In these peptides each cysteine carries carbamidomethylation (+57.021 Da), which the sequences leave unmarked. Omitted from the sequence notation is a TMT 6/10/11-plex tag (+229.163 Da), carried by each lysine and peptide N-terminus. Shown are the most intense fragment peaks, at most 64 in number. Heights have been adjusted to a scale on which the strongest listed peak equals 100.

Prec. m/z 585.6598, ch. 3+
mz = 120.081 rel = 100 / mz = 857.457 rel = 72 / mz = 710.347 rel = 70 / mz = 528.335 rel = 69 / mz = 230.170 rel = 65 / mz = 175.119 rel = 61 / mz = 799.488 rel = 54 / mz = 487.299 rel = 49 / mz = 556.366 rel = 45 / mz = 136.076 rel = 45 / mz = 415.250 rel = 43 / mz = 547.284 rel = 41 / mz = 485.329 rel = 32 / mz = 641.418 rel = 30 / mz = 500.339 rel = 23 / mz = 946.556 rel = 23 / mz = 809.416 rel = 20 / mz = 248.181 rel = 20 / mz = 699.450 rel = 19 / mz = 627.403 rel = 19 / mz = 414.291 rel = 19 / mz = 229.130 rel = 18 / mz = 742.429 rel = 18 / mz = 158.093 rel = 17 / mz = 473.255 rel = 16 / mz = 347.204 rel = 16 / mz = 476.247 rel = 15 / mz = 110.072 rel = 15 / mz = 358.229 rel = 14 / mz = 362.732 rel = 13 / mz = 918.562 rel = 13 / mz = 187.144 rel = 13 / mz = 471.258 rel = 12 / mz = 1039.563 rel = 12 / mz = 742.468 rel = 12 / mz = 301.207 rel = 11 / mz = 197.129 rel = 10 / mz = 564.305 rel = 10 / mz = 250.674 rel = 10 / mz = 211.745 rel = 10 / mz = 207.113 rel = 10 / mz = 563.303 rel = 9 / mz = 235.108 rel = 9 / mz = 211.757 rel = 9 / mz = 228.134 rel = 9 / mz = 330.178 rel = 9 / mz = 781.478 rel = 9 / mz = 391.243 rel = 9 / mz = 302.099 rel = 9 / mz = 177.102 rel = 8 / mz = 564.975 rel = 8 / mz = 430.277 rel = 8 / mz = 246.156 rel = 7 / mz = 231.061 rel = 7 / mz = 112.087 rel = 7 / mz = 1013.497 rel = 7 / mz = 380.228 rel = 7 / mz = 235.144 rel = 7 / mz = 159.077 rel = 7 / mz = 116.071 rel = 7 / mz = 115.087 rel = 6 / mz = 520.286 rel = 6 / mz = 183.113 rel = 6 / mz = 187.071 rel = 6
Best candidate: QGILTGFVYAETAR
Match confidence: almost certain
Theoretical neutral mass: 1753.9566 Da
Intensity explained: 60%
Backbone bonds with an ion: 13 of 13
Residues the ladder does not order: none
Peak assignments:
ion	m/z
immonium R-NH3	112.087
immonium F	120.081
immonium Y	136.076
y1-NH3	158.093
internal-TG	159.077
y1	175.119
internal-YA-CO	207.113
y2-NH3	229.130
cleaved tag	230.170
internal-YA	235.108
y2	246.156
y3-NH3	330.178
y3	347.204
b1	358.229
b2	415.250
y4	476.247
a3	500.339
b3	528.335
y5	547.284
b4	641.418
y6	710.347
b5	742.468
b6-H2O	781.478
b6	799.488
y7	809.416
a7	918.562
b7	946.556
y9	1013.497
Probably mixed in: AIAAADDVTLVGAIAR (3+, m/z 586.01): b2 414.291, y4 430.277, b3 485.329, y5 487.299, b4 556.366, b5 627.403, y7 699.450, b6 742.429, b7 857.457

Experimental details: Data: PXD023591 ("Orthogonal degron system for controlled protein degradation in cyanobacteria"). The sample was sourced from Synechococcus elongatus PCC 7942 = FACHB-805. Proteins were proteolysed with trypsin.